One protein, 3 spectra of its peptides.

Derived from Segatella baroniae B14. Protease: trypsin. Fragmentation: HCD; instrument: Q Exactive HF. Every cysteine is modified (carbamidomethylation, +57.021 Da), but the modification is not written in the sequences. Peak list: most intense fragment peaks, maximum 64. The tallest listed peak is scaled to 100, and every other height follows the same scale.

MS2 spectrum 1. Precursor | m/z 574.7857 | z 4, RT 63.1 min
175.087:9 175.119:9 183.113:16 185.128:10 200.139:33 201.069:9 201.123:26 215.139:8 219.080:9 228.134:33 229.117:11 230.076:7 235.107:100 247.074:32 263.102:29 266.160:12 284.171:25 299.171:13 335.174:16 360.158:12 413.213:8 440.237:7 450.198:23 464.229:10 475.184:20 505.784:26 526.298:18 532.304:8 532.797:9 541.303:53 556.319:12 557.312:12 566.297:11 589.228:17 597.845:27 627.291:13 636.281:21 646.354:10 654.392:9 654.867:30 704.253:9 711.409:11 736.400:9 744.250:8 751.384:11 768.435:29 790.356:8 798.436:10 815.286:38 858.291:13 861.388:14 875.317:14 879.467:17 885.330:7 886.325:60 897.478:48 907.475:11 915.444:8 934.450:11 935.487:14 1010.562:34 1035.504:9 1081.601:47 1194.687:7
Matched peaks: int IA at 185.13, int NL-CO at 200.14, int DL-CO at 201.12, a2 at 219.08, int NL at 228.13, int DL at 229.12, int DN at 230.08, b2 at 247.07, y2-H2O at 266.16, y2 at 284.17, int NIA at 299.17, b3 at 360.16, y3 at 413.21, y7-H2O++ at 440.24, b4 at 475.18, y8++ at 505.78, y4 at 526.30, y9++ at 541.30, b5 at 589.23, y10++ at 597.85, y11-NH3++ at 646.35, y5 at 654.39, y11++ at 654.87, b6 at 704.25, y12++ at 711.41, b7-NH3 at 744.25, y6 at 768.44, b8-NH3 at 858.29, b8 at 875.32, y7-H2O at 879.47, y7 at 897.48, y8 at 1010.56, y9 at 1081.60, y10 at 1194.69
Best match: MDLDNDGNLNIAIENKLEHK - high

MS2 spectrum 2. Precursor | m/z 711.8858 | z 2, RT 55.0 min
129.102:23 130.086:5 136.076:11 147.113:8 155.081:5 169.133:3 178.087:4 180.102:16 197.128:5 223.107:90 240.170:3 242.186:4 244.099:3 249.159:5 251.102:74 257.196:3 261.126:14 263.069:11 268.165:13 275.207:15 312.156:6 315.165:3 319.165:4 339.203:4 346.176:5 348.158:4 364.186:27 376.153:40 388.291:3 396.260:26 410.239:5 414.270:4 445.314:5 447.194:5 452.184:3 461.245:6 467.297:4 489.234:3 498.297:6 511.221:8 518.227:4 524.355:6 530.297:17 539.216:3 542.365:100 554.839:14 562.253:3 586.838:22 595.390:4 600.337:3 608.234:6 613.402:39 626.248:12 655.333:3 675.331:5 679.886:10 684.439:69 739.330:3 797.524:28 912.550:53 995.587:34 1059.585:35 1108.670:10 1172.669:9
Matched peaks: y1-H2O at 129.10, y1-NH3 at 130.09, imm. Y at 136.08, y1 at 147.11, int PG at 155.08, a2 at 223.11, int LK at 242.19, b2 at 251.10, y2-H2O at 257.20, int IM[Oxidation] at 261.13, int M[Oxidation]D at 263.07, int PGL at 268.17, y2 at 275.21, int APGL at 339.20, b3-H2O at 346.18, b3 at 364.19, int IM[Oxidation]D at 376.15, y3 at 388.29, int PGLK at 396.26, y4 at 445.31, int M[Oxidation]DIA at 447.19, int IM[Oxidation]DI at 489.23, y10-CH4SO++ at 498.30, b4 at 511.22, y10++ at 530.30, int YIM[Oxidation]D at 539.22, y5 at 542.37, y11-CH4SO++ at 554.84, b5-CH4SO at 562.25, y11++ at 586.84, b5-H2O at 608.23, y6 at 613.40, b5 at 626.25, b6-CH4SO at 675.33, p-CH4SO++ at 679.89, y7 at 684.44, b6 at 739.33, y8 at 797.52, y9 at 912.55, y10-CH4SO at 995.59, y10 at 1059.59, y11-CH4SO at 1108.67, y11 at 1172.67
Best match: SYIM[Oxidation]DIAAPGLKK - high

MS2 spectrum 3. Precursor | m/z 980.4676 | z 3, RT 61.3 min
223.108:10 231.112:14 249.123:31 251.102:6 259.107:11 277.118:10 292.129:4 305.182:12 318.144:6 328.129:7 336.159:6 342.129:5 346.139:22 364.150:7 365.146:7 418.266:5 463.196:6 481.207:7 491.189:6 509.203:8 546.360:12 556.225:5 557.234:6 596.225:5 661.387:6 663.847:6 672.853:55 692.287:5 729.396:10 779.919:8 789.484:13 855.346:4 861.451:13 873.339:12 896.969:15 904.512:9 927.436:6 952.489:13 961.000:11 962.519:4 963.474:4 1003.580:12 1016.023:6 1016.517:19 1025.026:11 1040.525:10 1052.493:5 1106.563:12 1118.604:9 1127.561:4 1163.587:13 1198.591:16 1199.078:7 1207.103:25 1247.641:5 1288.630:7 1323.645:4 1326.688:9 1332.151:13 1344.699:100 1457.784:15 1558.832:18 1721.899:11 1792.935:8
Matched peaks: int SY-CO at 223.11, a2 at 249.12, int SY at 251.10, b2-H2O at 259.11, b2 at 277.12, int YQ at 292.13, y3 at 305.18, a3 at 336.16, int PED at 342.13, b3-H2O at 346.14, b3 at 364.15, int YSN at 365.15, y4 at 418.27, b4-H2O at 509.20, y5 at 546.36, int PEDVD at 556.23, y6 at 661.39, y12-H2O++ at 663.85, y12++ at 672.85, y13++ at 729.40, y14++ at 779.92, y7 at 789.48, y15++ at 861.45, b7-H2O at 873.34, y16++ at 896.97, y8 at 904.51, y17-NH3++ at 952.49, y17++ at 961.00, y9 at 1003.58, y18-H2O++ at 1016.02, y18-NH3++ at 1016.52, y18++ at 1025.03, y19++ at 1106.56, y10 at 1118.60, y20++ at 1163.59, y21-NH3++ at 1198.59, y21++ at 1207.10, y11 at 1247.64, y22++ at 1288.63, y12-H2O at 1326.69, y23++ at 1332.15, y12 at 1344.70, y13 at 1457.78, y14 at 1558.83, y15 at 1721.90, y16 at 1792.94
Best match: EFSYSNYQQAYTLPEDVDKDKISAK - high

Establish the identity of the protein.
Small heat shock protein (hsp20, D8DTJ5).

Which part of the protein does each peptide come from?
SYIMDIAAPGLKK (45-57), MDLDNDGNLNIAIENKLEHK (62-81), EFSYSNYQQAYTLPEDVDKDKISAK (93-117).

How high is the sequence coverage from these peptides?
The peptides cover 58 of the 145 residues, i.e. 40%.